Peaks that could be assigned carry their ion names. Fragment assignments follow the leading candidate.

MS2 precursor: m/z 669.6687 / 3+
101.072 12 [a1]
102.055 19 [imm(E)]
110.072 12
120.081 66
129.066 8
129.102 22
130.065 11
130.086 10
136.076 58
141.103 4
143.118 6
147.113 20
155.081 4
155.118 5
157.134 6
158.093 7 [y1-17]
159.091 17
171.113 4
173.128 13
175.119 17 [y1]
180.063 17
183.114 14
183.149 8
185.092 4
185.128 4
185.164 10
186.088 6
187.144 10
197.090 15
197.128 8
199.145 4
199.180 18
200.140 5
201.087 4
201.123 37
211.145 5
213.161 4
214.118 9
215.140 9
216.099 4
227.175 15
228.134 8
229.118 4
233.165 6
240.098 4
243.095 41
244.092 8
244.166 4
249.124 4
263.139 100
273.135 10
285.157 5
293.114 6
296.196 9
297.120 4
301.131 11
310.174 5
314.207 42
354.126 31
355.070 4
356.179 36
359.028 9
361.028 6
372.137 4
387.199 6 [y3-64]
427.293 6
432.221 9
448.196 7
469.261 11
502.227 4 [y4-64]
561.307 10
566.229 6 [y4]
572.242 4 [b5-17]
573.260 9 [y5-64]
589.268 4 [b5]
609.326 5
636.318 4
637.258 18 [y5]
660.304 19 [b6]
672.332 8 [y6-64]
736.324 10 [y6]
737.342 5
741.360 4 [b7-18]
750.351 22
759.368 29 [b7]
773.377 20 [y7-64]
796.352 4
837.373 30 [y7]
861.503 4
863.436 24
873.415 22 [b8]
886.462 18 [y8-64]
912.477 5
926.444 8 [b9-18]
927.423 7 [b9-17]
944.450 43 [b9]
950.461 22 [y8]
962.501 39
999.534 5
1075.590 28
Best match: QM[Oxidation]AEIAVNAILTVADM[Oxidation]ER
How sure: confident
Other possibilities: none
Formula: C83H143N23O30S2
Calculated mass: 2005.9813 Da
Mass error: +1.5 ppm
Intensity explained: 25%
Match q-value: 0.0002
From protein: T-complex protein 1 subunit epsilon (cct5, Q6NVI6)
Protein positions: 184-201
Measured neutral mass: 2005.984 Da
Residues whose order the peaks leave open: Q1-I5, D15-E17

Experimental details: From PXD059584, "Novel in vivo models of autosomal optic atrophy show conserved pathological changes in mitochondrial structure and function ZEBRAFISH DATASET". In terms of species, the sample is from Danio rerio. Experimental condition: material: larval heads. For digestion, trypsin was used. Instrument of acquisition: Q Exactive. Charge deconvolution was applied to those fragments whose charge was readable.